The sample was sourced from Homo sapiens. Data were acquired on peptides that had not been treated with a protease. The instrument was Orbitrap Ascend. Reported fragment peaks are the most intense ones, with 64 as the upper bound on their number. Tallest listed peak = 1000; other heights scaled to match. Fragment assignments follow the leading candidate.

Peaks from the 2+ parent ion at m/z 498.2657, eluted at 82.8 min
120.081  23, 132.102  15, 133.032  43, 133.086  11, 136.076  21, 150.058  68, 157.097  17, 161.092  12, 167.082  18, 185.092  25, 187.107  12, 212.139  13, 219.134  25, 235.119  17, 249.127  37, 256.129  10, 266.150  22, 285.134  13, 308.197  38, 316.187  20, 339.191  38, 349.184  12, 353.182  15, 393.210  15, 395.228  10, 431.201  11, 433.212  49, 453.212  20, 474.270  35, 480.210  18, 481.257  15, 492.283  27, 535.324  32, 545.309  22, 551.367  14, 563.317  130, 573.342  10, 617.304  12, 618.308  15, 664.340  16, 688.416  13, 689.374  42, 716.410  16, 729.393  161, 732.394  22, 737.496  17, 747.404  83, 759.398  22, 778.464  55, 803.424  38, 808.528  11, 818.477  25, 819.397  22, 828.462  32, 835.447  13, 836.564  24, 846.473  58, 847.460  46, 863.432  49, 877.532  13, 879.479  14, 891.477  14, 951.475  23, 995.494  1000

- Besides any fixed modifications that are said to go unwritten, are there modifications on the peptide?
  Negative.

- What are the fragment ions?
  {"y1 +M": 150.058, "y2 +V": 249.127, "y4 +PS": 433.212, "b2 +SP": 185.092, "b3 +A": 256.129, "b4 +P": 353.182, "b6 +PL": 563.317, "b8 +PS": 747.404, "b9 +V": 846.473, "b2-H2O": 167.082, "b6-H2O": 545.309, "b8-H2O": 729.393, "b9-H2O": 828.462, "a2": 157.097, "a6": 535.324, "a9": 818.477, "internal PAP": 266.150, "internal PPL": 308.197, "internal PLPS": 395.228, "internal PPLPS": 492.283, "internal PAPPLP": 573.342}

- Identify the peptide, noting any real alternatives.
  SPAPPLPSVM, secure

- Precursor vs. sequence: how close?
  That is an error of +1.1 ppm, since the calculated m/z is 498.2652.